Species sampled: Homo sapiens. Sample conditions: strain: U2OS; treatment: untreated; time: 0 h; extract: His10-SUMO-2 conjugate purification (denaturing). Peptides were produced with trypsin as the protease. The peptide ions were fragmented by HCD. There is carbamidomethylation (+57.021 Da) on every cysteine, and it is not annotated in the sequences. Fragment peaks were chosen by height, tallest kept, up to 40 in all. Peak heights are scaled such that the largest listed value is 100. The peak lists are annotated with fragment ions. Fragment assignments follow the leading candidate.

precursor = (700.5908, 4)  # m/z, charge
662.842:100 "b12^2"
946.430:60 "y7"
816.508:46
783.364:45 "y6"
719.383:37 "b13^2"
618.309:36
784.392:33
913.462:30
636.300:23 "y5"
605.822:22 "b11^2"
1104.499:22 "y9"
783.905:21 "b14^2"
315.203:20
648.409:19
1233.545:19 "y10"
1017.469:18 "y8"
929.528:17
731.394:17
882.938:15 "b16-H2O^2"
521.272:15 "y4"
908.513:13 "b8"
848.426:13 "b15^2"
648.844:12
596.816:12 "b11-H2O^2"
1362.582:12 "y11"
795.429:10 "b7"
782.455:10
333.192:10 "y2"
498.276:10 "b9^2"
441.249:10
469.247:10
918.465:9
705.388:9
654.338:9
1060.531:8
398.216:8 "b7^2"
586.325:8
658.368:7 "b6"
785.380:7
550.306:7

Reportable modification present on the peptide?
None to report.

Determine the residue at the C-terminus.
It is lysine (K).

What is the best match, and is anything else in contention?
#1 RGPLFSHLSSQNIEESAYFDSTWK [99%]

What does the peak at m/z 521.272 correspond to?
m/z 521.272 is labelled y4, which refers to the last 4 residues (STWK), charge 1+.

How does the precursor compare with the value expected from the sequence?
By calculation the m/z is 700.5898, which means an error of +1.5 ppm.

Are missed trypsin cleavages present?
n = 1; after R1.

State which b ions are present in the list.
b6, b7, b8, b9, b11, b12, b13, b14 and b15.